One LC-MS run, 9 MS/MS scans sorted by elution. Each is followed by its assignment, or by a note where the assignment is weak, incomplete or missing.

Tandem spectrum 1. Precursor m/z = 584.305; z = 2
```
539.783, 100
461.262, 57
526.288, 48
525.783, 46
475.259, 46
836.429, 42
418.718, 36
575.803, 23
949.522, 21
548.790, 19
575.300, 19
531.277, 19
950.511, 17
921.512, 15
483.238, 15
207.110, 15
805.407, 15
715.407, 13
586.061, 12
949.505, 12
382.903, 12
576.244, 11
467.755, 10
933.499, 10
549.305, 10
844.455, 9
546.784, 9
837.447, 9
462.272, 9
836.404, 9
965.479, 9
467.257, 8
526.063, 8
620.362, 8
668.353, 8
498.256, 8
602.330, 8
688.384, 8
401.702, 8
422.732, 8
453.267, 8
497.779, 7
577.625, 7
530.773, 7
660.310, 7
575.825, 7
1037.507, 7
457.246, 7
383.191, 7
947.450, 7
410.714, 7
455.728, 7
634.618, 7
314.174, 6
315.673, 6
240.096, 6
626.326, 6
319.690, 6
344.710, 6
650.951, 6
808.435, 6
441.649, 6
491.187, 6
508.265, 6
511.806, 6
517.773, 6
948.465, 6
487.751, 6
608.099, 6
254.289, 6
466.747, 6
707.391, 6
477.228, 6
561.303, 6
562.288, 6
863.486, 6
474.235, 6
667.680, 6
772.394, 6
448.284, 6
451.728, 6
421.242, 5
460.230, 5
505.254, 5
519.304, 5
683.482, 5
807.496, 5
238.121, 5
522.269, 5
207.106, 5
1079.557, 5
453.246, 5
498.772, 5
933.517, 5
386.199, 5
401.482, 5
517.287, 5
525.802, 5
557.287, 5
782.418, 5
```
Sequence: SFKRTSELEA, probability 0.98
Share of listed intensity explained: 36%; Stretches of unproven order: S1-F2
Fragment matches: b9++ = 539.783; b8++ = 475.259; b7+ = 836.429; b7++ = 418.718; precursor-H2O++ iso1 = 575.803; precursor-H2O++ = 575.300; b9-NH3++ = 531.277; a8+ = 921.512; a2+ = 207.110; y7+ = 805.407; b8+ = 949.505; y8+ = 933.499; y8++ = 467.257; b5+ = 620.362; b9-H2O++ = 530.773; y3-H2O+ = 314.174; a7+ = 808.435; b8-NH3++ = 466.747; b6+ = 707.391; int RTSE = 474.235; b4+ = 519.304

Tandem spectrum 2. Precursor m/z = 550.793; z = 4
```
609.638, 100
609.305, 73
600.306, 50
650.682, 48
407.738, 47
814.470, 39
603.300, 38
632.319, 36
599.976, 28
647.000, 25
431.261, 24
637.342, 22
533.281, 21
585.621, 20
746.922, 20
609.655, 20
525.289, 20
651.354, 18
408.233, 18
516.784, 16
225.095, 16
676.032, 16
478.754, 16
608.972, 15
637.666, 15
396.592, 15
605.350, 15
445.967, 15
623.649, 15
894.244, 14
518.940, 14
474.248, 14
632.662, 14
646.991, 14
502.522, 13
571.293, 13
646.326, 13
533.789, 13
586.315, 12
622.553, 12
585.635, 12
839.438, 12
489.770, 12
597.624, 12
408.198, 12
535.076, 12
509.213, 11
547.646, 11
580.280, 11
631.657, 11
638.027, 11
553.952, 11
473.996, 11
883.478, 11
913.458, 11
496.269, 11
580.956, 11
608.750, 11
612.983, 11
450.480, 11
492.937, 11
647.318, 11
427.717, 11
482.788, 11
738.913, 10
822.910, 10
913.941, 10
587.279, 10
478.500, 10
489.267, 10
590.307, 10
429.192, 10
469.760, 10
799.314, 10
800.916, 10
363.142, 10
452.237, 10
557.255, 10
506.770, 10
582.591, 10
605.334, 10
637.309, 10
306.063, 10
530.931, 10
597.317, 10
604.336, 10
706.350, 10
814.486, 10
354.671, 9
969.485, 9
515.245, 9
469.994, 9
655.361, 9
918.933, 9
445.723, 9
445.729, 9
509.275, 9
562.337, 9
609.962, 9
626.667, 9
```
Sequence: VAFITGGGTGLGKAMTTFLSTLG, probability 0.25
Fragment matches: b4+ = 431.261; y8+ = 839.438

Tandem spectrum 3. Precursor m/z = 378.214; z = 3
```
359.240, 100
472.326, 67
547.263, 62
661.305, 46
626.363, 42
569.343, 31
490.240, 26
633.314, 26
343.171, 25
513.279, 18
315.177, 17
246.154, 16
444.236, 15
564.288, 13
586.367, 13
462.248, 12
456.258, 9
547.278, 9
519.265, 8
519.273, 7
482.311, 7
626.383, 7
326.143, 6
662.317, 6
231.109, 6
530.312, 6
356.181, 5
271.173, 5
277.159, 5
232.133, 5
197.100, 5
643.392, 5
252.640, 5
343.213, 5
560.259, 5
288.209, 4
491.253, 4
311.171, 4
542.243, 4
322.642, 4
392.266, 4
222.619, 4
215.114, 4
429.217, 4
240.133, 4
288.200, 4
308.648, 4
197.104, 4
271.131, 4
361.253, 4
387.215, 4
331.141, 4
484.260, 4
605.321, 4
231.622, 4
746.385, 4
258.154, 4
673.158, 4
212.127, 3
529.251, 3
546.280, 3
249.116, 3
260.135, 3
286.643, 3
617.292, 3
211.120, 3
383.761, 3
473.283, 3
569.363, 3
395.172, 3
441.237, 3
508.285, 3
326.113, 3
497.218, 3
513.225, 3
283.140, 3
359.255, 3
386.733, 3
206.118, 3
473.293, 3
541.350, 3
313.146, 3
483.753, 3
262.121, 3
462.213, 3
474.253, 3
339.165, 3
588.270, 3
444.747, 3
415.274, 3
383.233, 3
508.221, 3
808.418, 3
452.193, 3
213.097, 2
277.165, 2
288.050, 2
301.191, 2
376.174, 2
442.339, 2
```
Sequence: GREFGNLARI, probability 0.95
Share of listed intensity explained: 59%; Stretches of unproven order: G1-E3, R9-I10
Fragment matches: y3+ = 359.240; y4+ = 472.326; b5+ = 547.263; b6+ = 661.305; y6-NH3+ = 626.363; y5-NH3+ = 569.343; b4+ = 490.240; a6+ = 633.314; b3+ = 343.171; a3+ = 315.177; y5+ = 586.367; a4+ = 462.248; a5+ = 519.265; b3-NH3+ = 326.143; y2-NH3+ = 271.173; y6+ = 643.392; b6-NH3++ = 322.642; y2+ = 288.200; b2-NH3+ = 197.104; y7-NH3++ = 387.215; b5-H2O+ = 529.251

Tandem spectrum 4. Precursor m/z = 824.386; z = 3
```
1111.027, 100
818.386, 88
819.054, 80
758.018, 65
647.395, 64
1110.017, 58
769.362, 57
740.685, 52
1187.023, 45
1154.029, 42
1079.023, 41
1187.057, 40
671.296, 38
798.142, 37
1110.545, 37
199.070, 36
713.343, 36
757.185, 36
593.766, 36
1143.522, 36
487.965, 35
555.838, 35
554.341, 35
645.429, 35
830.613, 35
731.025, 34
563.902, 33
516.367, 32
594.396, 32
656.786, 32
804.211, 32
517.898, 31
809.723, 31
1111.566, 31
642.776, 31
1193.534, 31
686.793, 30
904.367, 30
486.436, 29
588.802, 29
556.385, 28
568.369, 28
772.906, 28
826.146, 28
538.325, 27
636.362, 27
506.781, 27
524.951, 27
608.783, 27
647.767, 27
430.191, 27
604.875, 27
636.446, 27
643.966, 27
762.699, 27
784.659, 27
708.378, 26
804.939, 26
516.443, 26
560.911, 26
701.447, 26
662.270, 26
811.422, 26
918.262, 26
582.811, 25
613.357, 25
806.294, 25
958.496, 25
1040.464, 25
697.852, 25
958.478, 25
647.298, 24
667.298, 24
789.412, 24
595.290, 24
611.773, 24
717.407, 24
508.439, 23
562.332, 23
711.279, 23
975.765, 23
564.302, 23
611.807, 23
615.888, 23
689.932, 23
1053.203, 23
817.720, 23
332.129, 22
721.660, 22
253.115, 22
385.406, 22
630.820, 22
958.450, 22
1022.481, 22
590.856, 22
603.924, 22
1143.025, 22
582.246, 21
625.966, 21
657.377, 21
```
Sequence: VSENSWSNFKSKHPSSISSESF, probability 0.50
Fragment matches: precursor-H2O+++ = 818.386; b20++ = 1110.017; y20++ iso1 = 1143.522; b8+ = 904.367; b4+ = 430.191; b12++ = 697.852; b17++ = 958.478; y2+ = 253.115; y20++ = 1143.025

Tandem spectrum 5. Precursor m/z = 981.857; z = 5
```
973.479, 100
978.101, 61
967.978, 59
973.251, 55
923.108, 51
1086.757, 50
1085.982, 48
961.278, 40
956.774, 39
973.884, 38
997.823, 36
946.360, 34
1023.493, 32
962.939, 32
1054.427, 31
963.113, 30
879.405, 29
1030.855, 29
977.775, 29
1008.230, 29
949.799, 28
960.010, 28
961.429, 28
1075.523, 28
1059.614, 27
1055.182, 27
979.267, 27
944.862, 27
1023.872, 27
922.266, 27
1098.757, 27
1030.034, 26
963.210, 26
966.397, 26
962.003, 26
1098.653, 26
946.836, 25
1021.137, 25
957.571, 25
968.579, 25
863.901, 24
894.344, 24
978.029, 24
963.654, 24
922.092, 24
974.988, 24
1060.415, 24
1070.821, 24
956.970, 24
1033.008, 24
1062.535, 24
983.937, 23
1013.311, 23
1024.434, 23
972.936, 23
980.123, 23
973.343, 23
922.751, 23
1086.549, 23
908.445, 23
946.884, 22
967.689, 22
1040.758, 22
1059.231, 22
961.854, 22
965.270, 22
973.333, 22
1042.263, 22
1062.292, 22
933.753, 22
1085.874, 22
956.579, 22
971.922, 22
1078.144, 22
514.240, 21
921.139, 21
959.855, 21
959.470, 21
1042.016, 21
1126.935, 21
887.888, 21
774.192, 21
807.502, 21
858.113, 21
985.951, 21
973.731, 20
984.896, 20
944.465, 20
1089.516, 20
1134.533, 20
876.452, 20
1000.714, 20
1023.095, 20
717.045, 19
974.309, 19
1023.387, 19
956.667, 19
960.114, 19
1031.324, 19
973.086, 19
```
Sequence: none found

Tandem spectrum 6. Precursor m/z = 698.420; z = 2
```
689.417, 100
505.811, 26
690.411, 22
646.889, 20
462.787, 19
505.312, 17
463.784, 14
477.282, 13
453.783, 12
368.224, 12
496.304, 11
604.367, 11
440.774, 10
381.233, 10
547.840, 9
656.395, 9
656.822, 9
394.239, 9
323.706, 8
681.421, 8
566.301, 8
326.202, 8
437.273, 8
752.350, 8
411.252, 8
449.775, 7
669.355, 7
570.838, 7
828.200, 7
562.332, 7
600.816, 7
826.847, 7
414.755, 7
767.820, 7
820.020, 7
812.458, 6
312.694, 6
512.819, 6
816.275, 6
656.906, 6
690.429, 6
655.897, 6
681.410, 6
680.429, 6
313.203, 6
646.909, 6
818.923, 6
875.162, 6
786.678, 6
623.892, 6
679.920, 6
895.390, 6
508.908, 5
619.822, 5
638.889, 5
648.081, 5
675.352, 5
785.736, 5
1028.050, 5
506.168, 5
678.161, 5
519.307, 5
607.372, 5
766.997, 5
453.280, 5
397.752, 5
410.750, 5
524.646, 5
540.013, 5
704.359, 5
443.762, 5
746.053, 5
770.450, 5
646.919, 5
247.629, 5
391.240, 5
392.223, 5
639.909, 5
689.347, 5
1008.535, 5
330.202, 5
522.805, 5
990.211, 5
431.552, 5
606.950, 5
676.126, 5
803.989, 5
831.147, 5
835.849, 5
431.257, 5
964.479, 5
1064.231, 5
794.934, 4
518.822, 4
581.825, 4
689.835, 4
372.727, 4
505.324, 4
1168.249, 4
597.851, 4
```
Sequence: no confident match

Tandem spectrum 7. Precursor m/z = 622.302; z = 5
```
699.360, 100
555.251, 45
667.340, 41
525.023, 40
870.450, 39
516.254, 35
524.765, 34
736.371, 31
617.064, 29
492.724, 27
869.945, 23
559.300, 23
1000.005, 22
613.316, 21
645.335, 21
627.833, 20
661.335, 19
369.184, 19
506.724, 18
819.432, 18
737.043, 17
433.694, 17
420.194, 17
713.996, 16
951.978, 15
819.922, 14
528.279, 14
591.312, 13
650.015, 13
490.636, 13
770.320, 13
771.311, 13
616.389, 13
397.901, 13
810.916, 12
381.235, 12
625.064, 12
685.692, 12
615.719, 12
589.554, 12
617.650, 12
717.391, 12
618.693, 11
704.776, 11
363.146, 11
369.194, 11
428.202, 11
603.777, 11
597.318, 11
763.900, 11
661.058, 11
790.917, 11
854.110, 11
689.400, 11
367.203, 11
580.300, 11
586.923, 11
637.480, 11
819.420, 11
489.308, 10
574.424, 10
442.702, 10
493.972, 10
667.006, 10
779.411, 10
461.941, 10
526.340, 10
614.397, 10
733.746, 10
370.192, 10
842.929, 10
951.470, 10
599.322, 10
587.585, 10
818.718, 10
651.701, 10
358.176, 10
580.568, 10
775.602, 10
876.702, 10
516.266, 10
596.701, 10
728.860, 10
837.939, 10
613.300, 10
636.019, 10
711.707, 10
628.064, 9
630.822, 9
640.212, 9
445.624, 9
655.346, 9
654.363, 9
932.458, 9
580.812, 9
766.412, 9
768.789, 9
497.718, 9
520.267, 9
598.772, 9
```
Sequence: unidentified

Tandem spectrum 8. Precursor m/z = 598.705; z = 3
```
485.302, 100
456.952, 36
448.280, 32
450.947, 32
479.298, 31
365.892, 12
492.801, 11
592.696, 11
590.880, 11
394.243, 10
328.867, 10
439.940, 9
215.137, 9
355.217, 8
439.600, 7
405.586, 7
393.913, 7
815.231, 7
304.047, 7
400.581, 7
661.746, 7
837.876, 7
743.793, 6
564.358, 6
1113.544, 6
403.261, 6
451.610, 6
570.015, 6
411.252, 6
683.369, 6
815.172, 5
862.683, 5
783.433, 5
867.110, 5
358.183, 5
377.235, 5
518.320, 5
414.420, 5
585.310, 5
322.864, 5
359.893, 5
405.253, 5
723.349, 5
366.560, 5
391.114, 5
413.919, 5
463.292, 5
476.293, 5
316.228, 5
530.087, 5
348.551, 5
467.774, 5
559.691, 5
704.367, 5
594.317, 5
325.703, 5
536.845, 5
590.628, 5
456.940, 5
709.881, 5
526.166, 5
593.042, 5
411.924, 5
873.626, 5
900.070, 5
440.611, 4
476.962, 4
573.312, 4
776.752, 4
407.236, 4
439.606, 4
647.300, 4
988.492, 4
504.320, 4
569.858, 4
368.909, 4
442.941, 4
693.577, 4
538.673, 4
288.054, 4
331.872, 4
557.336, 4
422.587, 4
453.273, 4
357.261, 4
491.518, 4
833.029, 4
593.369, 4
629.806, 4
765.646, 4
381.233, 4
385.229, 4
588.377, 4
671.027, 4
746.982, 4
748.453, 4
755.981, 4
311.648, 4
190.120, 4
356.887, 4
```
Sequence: unknown

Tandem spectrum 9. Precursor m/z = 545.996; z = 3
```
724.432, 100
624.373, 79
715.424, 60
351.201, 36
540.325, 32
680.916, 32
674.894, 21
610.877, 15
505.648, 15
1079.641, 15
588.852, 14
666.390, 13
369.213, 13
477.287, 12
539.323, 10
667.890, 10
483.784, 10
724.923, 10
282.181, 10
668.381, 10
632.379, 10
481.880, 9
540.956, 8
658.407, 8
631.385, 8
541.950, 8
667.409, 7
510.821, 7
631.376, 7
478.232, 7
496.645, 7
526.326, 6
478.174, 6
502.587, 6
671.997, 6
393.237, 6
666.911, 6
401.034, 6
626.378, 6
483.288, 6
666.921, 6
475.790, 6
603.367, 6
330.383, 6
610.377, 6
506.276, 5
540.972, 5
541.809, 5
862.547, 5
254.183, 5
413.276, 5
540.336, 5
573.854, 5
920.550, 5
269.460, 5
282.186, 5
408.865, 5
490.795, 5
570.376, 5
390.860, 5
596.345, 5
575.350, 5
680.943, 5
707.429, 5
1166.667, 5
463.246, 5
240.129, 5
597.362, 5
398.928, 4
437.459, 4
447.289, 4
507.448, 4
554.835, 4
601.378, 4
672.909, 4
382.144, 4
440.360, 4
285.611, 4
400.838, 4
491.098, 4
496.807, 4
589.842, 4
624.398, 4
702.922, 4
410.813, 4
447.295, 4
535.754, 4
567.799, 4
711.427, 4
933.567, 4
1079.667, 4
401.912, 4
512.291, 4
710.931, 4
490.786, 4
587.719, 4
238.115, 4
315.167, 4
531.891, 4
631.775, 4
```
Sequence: GEKPVKVLEVPALSLG, probability 0.90
Share of listed intensity explained: 40%; Stretches of unproven order: G1-K3, P4-E9, L15-G16
Fragment matches: b14++ = 724.432; b12++ = 624.373; b14-H2O++ = 715.424; b10++ = 540.325; b13++ = 680.916; b10+ = 1079.641; b11++ = 588.852; int PALS = 369.213; y6-H2O+ = 539.323; int PAL = 282.181; b9++ = 490.795; y11-NH3++ = 554.835; b3+ = 315.167

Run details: Organism of origin: Mus musculus. Sample details: material: muscle; extract: endogenous peptide extract. The spectra come from peptides that were not subjected to protease digestion. The measurements were made on timsTOF HT.